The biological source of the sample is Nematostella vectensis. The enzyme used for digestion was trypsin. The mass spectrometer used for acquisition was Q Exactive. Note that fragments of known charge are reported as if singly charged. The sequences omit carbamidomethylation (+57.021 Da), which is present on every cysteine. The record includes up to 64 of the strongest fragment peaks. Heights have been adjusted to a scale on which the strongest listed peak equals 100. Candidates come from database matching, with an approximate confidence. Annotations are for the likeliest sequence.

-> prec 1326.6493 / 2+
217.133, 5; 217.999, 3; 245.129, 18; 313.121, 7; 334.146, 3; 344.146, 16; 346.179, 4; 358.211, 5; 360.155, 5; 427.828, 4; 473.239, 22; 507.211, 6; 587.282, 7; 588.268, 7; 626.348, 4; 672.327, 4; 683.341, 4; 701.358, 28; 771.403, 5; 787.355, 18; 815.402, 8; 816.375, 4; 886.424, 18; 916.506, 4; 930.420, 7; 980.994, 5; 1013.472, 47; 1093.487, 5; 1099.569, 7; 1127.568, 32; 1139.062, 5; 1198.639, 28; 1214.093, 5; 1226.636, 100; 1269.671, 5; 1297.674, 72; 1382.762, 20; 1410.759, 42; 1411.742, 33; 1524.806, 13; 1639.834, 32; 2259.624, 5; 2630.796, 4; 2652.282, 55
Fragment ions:
- y2 +YM, 313.121
- y8, 1013.472
- b6, 672.327
- b7 +D, 787.355
- b8 +V, 886.424
- b10 +QI, 1127.568
- b11 +V, 1226.636
- b12 +A, 1297.674
- b13 +I, 1410.759
- b14 +N, 1524.806
- b15 +D, 1639.834
- a10, 1099.569
- a11, 1198.639
- a12, 1269.671
- a13, 1382.762
- precursor, 2652.282
- PF-CO internal, 217.133
- PF internal, 245.129
- DLD internal, 344.146
- PFI internal, 358.211
- DPF internal, 360.155
- DPFI internal, 473.239
- DLDY internal, 507.211
Likeliest peptide: ASLERDDVQIVAINDPFIDLDYM [0.90]
Mods: none
Chemical formula: C117H182N28O40S
Error: +1.9 ppm
Cleavages seen: 10 of 22
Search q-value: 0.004
Protein: Glyceraldehyde-3-phosphate dehydrogenase (NEMVEDRAFT_v1g243086, A7S5Y2)
Protein's organism: Nematostella vectensis